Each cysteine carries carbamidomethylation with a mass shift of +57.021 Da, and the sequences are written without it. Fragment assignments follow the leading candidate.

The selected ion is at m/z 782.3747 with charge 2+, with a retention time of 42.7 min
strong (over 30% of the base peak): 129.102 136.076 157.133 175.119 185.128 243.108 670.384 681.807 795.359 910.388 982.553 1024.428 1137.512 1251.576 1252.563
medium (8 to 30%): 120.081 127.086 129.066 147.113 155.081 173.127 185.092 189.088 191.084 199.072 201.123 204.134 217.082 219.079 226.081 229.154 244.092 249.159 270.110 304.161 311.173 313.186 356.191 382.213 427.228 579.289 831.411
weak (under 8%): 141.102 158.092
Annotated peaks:
mz,ion
175.119,y1 +R
304.161,y2 +E
579.289,y4 +FQ
795.359,y6 +SE
910.388,y7 +D
1024.428,y8 +N
1137.512,y9 +L
185.128,b2 +AI
313.186,b3 +Q
427.228,b4 +N
158.092,y1-NH3
681.807,y11-NH3²⁺
157.133,a2
189.088,SE-CO internal
199.072,SE-H2O internal
217.082,SE internal
243.108,QN internal
356.191,IQN internal
120.081,imm(F)
Candidate: AIQNLNDSEFQER
Confidence in the match: 0.99
Could also be: none
Modifications: none; Theoretical neutral mass: 1562.7325 Da; Mass error: +1.5 ppm; Matched intensity: 55%; Cleavages seen: 9 of 12; Precursor neutral mass: 1562.735 Da; Order not fixed by the main ion series: A1-I2, S8-E9, F10-Q11

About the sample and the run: For digestion, trypsin was used. Which instrument? Q Exactive.